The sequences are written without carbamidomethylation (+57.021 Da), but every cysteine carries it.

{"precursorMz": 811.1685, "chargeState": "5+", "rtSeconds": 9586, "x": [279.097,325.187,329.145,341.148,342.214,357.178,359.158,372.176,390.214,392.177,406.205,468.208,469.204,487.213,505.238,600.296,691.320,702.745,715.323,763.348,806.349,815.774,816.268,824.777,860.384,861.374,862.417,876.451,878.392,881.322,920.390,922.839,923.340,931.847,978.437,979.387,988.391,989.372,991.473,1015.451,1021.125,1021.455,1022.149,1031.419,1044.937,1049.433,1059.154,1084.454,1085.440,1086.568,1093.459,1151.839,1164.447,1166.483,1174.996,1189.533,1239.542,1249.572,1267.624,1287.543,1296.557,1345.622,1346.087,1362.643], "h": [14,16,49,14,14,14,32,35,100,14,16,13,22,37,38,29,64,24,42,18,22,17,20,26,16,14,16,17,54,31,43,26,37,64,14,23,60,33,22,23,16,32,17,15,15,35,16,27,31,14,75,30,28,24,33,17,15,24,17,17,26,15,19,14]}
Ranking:
- SAAEQIDYIEELVNKYPIITIEDAMDENDWDGWK with a potassium ion in place of a proton (+37.956 Da) (unlocalised) (0.90)
Explained peaks: 279.097 int(DY), 329.145 int(AEQ), 341.148 b4-H2O, 342.214 int(VNK), 357.178 int(QID), 359.158 b4, 372.176 int(IEE), 390.214 y3, 469.204 b5-H2O, 487.213 b5, 505.238 y4, 600.296 b6, 691.320 y5, 715.323 b7, 806.349 y6, 815.774 y13-H2O++, 816.268 y13-NH3++, 824.777 y13++, 860.384 b8-H2O, 861.374 b8-NH3, 878.392 b8, 881.322 y14++, 920.390 y7, 922.839 y15-H2O++, 923.340 y15-NH3++, 931.847 y15++, 979.387 y16-H2O++, 988.391 y16++, 991.473 b9, 1021.125 y25+++, 1021.455 y25+++ isotope, 1031.419 y8-H2O, 1044.937 y17++, 1049.433 y8, 1084.454 y18-H2O++, 1086.568 b19-H2O++, 1093.459 y18++, 1164.447 y9, 1166.483 y19-NH3++, 1174.996 y19++, 1249.572 b11, 1287.543 y21-NH3++, 1345.622 y22++, 1362.643 b12

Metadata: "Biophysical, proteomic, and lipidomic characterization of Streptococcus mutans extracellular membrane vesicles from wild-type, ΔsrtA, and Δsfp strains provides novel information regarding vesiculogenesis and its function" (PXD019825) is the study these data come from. Organism of origin: Streptococcus mutans serotype C. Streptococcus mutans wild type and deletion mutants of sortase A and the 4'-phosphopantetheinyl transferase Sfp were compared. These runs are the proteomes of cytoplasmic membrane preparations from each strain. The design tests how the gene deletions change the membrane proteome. Recorded for this sample: material: cytoplasmic membrane; medium: Terleckyj defined medium; genotype: srtA deletion. The peptides come from proteins digested with trypsin. The mass spectrometer was Q Exactive HF.